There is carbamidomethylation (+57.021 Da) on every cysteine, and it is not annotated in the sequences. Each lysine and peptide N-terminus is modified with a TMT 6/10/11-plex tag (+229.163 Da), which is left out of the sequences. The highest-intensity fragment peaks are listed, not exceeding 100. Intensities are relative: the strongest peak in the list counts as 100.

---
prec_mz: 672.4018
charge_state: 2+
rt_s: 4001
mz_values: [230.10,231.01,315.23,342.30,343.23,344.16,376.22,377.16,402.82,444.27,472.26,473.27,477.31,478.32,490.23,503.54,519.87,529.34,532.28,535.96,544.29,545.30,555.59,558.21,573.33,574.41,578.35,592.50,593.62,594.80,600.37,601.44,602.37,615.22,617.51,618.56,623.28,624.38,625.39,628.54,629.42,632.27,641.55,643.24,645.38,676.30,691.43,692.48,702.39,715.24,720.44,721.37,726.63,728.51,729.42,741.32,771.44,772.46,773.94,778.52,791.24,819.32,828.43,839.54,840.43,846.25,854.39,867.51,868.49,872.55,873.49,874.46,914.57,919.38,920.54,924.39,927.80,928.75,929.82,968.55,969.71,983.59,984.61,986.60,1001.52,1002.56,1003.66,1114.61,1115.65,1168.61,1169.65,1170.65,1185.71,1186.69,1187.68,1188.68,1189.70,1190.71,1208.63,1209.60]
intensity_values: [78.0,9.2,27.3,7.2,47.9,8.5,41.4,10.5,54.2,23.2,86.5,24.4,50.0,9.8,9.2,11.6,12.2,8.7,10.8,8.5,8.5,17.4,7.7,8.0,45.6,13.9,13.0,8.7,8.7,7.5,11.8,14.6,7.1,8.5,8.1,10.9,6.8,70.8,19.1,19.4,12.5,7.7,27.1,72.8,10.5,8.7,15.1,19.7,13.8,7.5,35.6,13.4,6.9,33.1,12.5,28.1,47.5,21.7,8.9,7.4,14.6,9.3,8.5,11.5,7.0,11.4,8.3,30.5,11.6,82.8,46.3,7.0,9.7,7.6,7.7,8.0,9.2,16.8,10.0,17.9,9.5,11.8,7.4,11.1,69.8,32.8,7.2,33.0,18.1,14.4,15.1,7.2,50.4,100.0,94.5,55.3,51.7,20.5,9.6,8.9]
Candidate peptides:
1. LETFFTK [almost certain, 99%]
Modifications: only the fixed ones
Formula: C59[13C]8H104N10[15N]2O16
Monoisotopic mass: 1342.7902 Da
Cleavages seen: 6 of 6
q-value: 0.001
Source protein: Sodium/calcium exchanger membrane region domain-containing protein (PCAL00307_LOCUS14652, A0A7S3ZZR4)
Protein positions: 254-260
Protein's organism: Pelagomonas calceolata
Residues whose order the peaks leave open: none
Ions assigned: 315.23 a1, 343.23 b1, 376.22 y1, 377.16 y1 isotope, 444.27 a2, 472.26 b2, 473.27 b2 isotope, 477.31 y2, 478.32 y2 isotope, 545.30 a3, 573.33 b3, 574.41 b3 isotope, 624.38 y3, 625.39 y3 isotope, 702.39 b4-H2O, 720.44 b4, 721.37 b4 isotope, 771.44 y4, 772.46 y4 isotope, 867.51 b5, 868.49 b5 isotope, 872.55 y5, 873.49 y5 isotope, 968.55 b6, 969.71 b6 isotope, 1001.52 y6, 1002.56 y6 isotope

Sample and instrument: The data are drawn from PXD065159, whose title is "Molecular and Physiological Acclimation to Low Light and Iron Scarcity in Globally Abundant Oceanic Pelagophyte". The sample analysed here came from Pelagomonas calceolata. Experimental condition: strain: CCMP1756; material: cells; medium: Aquil synthetic seawater; mixed conditions: iron replete, deplete and resupply at high and low light, day and night, plus pooled reference; fraction: 10. The proteins were cleaved with trypsin. Instrument used: LTQ Orbitrap Velos. Fragmentation used: CID. Expect fragment mass errors of up to 0.5 m/z.